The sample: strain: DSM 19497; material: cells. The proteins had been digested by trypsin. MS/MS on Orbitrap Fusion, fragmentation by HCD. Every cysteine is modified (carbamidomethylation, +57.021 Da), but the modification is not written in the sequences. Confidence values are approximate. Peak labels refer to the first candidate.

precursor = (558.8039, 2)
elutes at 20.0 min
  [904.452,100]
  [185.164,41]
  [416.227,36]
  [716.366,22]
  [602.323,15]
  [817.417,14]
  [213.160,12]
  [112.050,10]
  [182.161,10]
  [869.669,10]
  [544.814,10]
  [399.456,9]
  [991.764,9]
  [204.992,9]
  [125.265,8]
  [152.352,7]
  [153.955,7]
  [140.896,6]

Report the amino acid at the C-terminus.
It is arginine (R).

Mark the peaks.
y4 at 416.23, y7 at 716.37, y8 at 817.42, y9 at 904.45, b2 at 213.16, b6 at 602.32, a2 at 185.16

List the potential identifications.
LVSTNSVPSGR
Assignment confidence: confident

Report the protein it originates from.
Bacterial membrane protein YfhO (FEAC_03120, A0A0D8FXK0), residues 431 to 441.